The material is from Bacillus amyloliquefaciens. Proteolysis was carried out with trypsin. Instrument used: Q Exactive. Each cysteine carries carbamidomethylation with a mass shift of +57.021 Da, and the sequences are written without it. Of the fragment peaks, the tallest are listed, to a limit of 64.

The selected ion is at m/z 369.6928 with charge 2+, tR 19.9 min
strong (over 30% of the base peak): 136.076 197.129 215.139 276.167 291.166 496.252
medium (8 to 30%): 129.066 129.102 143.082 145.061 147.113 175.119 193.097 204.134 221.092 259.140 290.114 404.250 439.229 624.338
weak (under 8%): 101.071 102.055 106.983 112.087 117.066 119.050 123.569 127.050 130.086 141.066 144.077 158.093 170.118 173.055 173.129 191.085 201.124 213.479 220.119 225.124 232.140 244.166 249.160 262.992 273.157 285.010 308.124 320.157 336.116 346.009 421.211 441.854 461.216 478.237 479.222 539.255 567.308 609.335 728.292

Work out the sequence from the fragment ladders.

The precursor has m/z 369.6928 and charge 2+, which gives a neutral mass of 737.371 Da.

For the y series, read from the C-terminus and start from water plus a proton (19.018):
y1 147.113: +128.095 = K
y2 204.134: +57.021 = G
y3 291.166: +87.032 = S
y4 404.250: +113.084 = L/I
y5 567.308: +163.058 = Y
y6 624.338: +57.030 = G
MH+ minus the last y ion: 114.04 = N

The matched peptide is NGYISGK, calculated mass 737.371 Da. The masses do not tell L from I, so that choice is not read from the ladders.

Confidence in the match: confident
Peak identities:
147.11 y1
204.13 y2
291.17 y3
404.25 y4
567.31 y5
624.34 y6
129.10 y1-H2O
130.09 y1-NH3
273.16 y3-H2O
144.08 a2
421.21 int GYIS
136.08 imm. Y